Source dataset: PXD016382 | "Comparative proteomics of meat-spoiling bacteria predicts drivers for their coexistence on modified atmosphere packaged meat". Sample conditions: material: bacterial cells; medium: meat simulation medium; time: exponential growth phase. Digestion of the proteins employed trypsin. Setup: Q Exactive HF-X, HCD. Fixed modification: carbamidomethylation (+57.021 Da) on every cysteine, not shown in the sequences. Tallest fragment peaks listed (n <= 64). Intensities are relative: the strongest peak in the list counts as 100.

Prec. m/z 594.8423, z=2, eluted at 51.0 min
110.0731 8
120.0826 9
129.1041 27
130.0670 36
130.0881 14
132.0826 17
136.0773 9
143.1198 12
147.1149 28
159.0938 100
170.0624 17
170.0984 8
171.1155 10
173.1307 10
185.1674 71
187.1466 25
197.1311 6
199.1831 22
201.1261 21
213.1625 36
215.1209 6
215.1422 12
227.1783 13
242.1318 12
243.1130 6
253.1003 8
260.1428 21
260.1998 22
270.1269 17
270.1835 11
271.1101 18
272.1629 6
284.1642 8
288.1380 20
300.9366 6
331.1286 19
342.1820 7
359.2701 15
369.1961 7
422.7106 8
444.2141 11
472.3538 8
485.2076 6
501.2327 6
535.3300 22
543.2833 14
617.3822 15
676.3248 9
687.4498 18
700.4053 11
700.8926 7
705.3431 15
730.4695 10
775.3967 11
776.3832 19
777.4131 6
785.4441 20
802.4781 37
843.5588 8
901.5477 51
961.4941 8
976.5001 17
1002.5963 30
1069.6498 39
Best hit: WTVDSQLVIK, 0.99
Mods: none; Chemical formula: C55H89N13O16; Calculated mass: 1187.6550 Da; Precursor mass error: +12.6 ppm; Intensity explained: 41%; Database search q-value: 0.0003; From protein: Thiol reductant ABC exporter subunit CydD (cydD, A0AAW9JNL5); Residues: 329-338; Neutral mass: 1187.670 Da; Order not shown by the fragments: S5-Q6
Marked peaks: y(1)-H2O 129.1041 | y(1)-NH3 130.0881 | y(1) 147.1149 | Imm-W 159.0938 | a(2) 260.1428 | y(2) 260.1998 | b(2)-H2O 270.1269 | b(2) 288.1380 | int(DSQ) 331.1286 | y(3) 359.2701 | b(3)-H2O 369.1961 | int(DSQL) 444.2141 | y(4) 472.3538 | y(6) 687.4498 | y(7)-NH3 785.4441 | y(7) 802.4781 | y(8) 901.5477 | y(9) 1002.5963